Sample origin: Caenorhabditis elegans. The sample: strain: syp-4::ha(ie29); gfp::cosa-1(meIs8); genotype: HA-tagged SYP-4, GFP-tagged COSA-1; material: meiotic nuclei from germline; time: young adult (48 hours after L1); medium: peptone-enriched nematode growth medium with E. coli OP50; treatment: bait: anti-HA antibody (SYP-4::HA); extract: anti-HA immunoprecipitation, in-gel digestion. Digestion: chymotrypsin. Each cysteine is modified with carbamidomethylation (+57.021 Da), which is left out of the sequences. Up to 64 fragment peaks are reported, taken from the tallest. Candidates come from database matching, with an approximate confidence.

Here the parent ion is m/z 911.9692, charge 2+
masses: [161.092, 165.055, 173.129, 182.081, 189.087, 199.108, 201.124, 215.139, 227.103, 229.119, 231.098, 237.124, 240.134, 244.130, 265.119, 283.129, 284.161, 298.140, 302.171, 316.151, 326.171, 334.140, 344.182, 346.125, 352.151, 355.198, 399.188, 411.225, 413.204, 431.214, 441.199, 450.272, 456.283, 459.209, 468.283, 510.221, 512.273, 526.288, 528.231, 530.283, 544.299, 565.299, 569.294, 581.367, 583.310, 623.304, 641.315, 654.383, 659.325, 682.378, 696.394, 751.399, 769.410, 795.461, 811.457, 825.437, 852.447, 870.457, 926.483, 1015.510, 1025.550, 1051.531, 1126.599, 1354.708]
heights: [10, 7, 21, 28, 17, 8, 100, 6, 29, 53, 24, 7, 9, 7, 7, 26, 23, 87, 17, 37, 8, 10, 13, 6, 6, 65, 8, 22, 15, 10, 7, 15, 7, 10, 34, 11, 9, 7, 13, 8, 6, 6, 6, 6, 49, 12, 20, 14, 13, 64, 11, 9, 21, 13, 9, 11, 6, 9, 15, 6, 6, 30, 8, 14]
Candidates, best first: {"DISITELPEKIDVSTY": 0.99}
Chemical formula: C81H131N17O30
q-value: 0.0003
Protein match: Spliceosome RNA helicase DDX39B homolog (hel-1, Q18212)
Species: Caenorhabditis elegans
Order taken from the database: D1-I2, I4-T5, P8-E9, I11-D12, V13-S14
Labelled peaks: 161.092 = int(ST-CO), 182.081 = y1, 189.087 = int(ST), 199.108 = int(PE-CO), 201.124 = a2, 215.139 = int(IT), 227.103 = int(PE), 229.119 = b2, 231.098 = int(TE), 265.119 = y2-H2O, 283.129 = y2, 284.161 = int(SIT-H2O), 298.140 = b3-H2O, 302.171 = int(SIT), 316.151 = b3, 326.171 = int(ITE-H2O), 344.182 = int(ITE), 352.151 = y3-H2O, 355.198 = int(PEK), 411.225 = b4-H2O, 431.214 = int(SITE), 456.283 = int(KIDV), 468.283 = int(LPEK), 512.273 = b5-H2O, 530.283 = b5, 583.310 = int(PEKID), 641.315 = b6-H2O, 659.325 = b6, 682.378 = int(PEKIDV), 825.437 = y7, 1051.531 = y9, 1126.599 = b10, 1354.708 = b12